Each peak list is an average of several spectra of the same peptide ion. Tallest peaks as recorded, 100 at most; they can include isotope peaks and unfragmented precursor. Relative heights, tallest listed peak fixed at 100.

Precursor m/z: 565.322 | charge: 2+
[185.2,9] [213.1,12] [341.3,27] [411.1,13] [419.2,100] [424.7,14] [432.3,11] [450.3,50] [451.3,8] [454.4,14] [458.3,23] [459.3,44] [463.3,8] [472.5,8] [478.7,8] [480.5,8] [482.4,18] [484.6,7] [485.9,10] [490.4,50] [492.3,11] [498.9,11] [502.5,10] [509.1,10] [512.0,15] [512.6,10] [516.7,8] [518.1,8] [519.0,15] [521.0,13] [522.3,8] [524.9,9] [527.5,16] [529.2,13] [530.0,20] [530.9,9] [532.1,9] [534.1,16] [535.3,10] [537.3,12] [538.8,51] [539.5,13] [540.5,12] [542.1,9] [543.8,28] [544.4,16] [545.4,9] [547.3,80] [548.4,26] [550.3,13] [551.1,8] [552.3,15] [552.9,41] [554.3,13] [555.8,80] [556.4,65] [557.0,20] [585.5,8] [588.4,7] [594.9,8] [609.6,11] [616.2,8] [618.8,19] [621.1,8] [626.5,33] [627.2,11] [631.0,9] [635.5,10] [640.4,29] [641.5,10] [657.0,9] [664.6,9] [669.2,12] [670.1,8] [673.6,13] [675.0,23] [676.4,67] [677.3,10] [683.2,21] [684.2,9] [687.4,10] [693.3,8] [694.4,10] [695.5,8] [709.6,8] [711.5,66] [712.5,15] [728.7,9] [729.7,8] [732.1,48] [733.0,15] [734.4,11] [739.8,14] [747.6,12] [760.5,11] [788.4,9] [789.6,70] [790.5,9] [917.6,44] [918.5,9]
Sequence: IVQIDAAPFR 0.99
Modifications: none; Order not shown by the fragments: I1-V2, D5-A6, P8-R10
Interpreted peaks: a2 at 185.2, b3 at 341.3, y3 at 419.2, b4 at 454.4, y8(2+) at 459.3, y4 at 490.4, y5-NH3 at 544.4, parent-H2O(2+) at 556.4, b6 at 640.4, b6 M+1 at 641.5, y6 at 676.4, y6 M+1 at 677.3, b7 at 711.5, b7 M+1 at 712.5, y7 at 789.6, y8 at 917.6, y8 M+1 at 918.5

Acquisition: Sample origin: Schizosaccharomyces pombe. Method used for fragmentation: CID. Fragment masses are of low resolution, good to about 0.5 m/z.